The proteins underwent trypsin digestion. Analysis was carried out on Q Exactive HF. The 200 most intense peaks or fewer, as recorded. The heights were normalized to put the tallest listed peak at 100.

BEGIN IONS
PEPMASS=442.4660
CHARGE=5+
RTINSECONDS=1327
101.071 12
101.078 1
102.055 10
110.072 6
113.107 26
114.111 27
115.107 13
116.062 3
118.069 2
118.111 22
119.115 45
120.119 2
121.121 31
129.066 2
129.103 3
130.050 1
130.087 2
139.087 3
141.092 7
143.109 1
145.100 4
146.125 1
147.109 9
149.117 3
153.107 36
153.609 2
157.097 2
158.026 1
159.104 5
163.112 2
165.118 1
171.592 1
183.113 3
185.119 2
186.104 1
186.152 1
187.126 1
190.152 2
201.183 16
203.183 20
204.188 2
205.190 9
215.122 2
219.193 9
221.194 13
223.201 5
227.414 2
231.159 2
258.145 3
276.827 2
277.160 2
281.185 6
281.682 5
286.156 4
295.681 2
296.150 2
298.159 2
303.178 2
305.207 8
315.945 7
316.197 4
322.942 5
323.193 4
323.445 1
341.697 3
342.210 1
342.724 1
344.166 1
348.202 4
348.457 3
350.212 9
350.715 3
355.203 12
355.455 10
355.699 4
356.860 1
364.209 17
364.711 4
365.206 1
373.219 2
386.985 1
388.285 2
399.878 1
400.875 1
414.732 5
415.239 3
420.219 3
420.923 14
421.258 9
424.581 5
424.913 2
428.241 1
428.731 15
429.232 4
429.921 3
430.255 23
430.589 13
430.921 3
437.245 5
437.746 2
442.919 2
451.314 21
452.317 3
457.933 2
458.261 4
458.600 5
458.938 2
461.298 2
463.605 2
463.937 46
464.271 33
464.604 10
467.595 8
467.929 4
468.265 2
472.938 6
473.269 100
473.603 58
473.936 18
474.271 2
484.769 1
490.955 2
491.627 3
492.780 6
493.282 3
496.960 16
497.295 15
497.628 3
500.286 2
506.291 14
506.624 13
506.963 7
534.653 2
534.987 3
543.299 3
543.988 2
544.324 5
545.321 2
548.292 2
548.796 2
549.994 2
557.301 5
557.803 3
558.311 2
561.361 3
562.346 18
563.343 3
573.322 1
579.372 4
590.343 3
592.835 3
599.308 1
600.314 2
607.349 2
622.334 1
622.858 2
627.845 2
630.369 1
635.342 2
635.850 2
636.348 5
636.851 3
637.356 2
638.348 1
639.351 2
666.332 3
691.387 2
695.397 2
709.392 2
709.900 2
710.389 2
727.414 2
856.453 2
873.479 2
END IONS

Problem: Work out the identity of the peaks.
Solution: 451.314 = y1 +K[iTRAQ8plex], 579.372 = y2 +Q, 231.159 = b1++ +[iTRAQ8plex]-R, 590.343 = b2 +E, 295.681 = b2++, 727.414 = b3 +H, 364.209 = b3++, 856.453 = b4 +E, 428.731 = b4++, 286.156 = b4+++, 430.255 = b5+++ +K[iTRAQ8plex], 709.392 = b6++ +E, 473.269 = b6+++, 506.291 = b7+++ +V, 543.988 = b8+++ +L, 561.361 = y2-H2O, 562.346 = y2-NH3, 281.682 = y2-NH3++, 573.322 = b2-NH3, 355.203 = b3-H2O++, 355.699 = b3-NH3++, 420.219 = b4-NH3++, 691.387 = int(EK[iTRAQ8plex]E), 101.071 = Imm-Q, 102.055 = Imm-E, 110.072 = Imm-H, 113.107 = tag reporter, 114.111 = tag reporter, 115.107 = tag reporter, 118.111 = tag reporter, 119.115 = tag reporter, 120.119 = tag reporter, 121.121 = tag reporter, 364.711 = b3++ M+1, 429.232 = b4++ M+1, 430.589 = b5+++ M+1, 430.921 = b5+++ M+2, 452.317 = y1 M+1, 473.603 = b6+++ M+1, 473.936 = b6+++ M+2, 474.271 = b6+++ M+3, 506.624 = b7+++ M+1, 506.963 = b7+++ M+2

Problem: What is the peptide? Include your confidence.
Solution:
1. [iTRAQ8plex]-REHEK[iTRAQ8plex]EVLQK[iTRAQ8plex], probability 98%

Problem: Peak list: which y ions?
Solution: y1 and y2.

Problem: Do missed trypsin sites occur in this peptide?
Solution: n = 2; after R1 and K5.